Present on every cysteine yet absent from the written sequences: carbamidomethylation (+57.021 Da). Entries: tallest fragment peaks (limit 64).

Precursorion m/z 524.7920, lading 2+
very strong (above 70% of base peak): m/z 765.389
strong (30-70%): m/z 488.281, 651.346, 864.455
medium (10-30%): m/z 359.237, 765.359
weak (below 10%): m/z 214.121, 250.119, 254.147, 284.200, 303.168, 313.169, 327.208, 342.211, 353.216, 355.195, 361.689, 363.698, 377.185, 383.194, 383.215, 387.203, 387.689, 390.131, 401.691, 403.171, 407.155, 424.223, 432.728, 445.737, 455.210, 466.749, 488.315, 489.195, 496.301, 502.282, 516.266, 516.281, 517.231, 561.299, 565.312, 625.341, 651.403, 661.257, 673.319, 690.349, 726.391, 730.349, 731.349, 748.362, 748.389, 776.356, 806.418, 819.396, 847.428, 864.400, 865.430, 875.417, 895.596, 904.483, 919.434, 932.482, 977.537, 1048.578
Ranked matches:
#1 ALVNYEIAR - 99%
PTMs: none; Matched intensity: 73%; Backbone bonds with an ion: 6 of 8; From protein: Aminopeptidase (CCNA_02933, A0A0H3CBT6); Measured neutral mass: 1047.569 Da; Order taken from the database: I7-R9
Fragment assignments:
- y3, 359.24
- y4, 488.28
- y5, 651.35
- y6, 765.39
- y6++, 383.19
- y7, 864.46
- y7++, 432.73
- y8, 977.54
- b3, 284.20
- b5, 561.30
- b6, 690.35
- y3-NH3, 342.21
- y6-NH3, 748.36
- y7-NH3, 847.43
- y7-NH3++, 424.22
- b6-NH3, 673.32
- p-NH3++, 516.28
- p, 1048.58
- int. NYE, 407.16

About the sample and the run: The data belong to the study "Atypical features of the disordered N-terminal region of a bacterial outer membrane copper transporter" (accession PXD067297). Sample organism: Caulobacter vibrioides NA1000. Sample details: strain: NA1000; medium: PYE. Cleavage enzyme: trypsin. Acquisition was done on timsTOF Pro.